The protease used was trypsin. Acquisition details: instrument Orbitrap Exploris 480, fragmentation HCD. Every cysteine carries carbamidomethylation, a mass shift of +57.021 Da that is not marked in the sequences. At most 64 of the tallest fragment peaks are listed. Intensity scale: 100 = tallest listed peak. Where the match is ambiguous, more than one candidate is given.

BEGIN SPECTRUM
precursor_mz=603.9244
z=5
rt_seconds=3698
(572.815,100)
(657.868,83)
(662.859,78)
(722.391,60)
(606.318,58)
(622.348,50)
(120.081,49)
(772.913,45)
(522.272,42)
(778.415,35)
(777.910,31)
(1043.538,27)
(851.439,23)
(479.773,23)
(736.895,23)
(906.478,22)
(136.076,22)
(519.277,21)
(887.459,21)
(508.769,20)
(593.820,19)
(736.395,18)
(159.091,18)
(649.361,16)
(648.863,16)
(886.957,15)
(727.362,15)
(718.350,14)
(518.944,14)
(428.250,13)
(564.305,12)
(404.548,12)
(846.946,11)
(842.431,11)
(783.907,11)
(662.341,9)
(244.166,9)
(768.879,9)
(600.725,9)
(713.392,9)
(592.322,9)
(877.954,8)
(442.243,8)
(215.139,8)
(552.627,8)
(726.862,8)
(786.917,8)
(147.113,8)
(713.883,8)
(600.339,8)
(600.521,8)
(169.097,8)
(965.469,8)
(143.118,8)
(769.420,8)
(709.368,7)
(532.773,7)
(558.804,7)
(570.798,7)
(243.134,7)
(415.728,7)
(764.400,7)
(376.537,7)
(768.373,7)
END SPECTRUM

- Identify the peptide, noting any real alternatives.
  1) VIRSPSEHHPALFTEAVWTTRPAREK, probability 0.99

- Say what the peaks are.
  147.113 is y1 | 479.773 is y8²⁺ | 572.815 is y9²⁺ | 622.348 is y10²⁺ | 657.868 is y11²⁺ | 722.391 is y12²⁺ | 772.913 is y13²⁺ | 769.420 is b7 | 906.478 is b8 | 1043.538 is b9 | 522.272 is b9²⁺ | 570.798 is b10²⁺ | 606.318 is b11²⁺ | 404.548 is b11³⁺ | 662.859 is b12²⁺ | 442.243 is b12³⁺ | 736.395 is b13²⁺ | 786.917 is b14²⁺ | 851.439 is b15²⁺ | 886.957 is b16²⁺ | 564.305 is y9-NH3²⁺ | 648.863 is y11-H2O²⁺ | 764.400 is y13-NH3²⁺ | 777.910 is b14-H2O²⁺ | 842.431 is b15-H2O²⁺ | 877.954 is b16-H2O²⁺ | 600.521 is precursor-NH3⁵⁺ | 169.097 is internal-PA | 120.081 is imm F | 159.091 is imm W | 600.725 is precursor-NH3⁵⁺ M+1 | 649.361 is y11-H2O²⁺ M+1 | 736.895 is b13²⁺ M+1 | 778.415 is b14-H2O²⁺ M+1 | 887.459 is b16²⁺ M+1

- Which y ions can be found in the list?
  y1, y8, y9, y10, y11, y12 and y13.

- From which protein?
  Actin-like protein 6A isoform X1 (LOC113499955, A0A7E5W841), residues 119 to 144.